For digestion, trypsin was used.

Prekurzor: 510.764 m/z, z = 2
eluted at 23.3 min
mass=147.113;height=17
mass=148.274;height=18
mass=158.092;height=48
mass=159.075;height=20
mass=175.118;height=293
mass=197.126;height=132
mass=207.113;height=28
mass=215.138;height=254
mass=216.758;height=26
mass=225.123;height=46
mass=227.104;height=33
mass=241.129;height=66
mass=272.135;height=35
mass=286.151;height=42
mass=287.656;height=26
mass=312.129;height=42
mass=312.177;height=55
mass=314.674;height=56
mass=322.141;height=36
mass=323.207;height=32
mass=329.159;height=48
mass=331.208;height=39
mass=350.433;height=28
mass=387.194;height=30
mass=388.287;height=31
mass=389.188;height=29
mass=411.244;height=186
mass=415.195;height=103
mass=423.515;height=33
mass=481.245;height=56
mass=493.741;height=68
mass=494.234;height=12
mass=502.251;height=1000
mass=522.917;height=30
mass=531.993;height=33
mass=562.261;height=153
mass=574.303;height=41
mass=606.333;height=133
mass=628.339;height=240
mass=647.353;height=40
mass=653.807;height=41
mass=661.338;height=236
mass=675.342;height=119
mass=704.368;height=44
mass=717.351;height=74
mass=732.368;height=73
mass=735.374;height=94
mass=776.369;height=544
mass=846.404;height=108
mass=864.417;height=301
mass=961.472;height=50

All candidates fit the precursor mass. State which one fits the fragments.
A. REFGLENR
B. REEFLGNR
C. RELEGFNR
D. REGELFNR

The answer is B.

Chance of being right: 99%
Peak assignments: 502.251: precursor-NH3++ | 864.417: y7 | 175.118: y1 | 562.261: b4 | 606.333: y5 | 675.342: b5 | 846.404: b7 | 415.195: b3 | 735.374: y6 | 732.368: b6 | 329.159: y3-NH3 | 158.092: y1-NH3 | 704.368: a6 | 286.151: b2 | 647.353: a5 | 272.135: y2-NH3 | 387.194: a3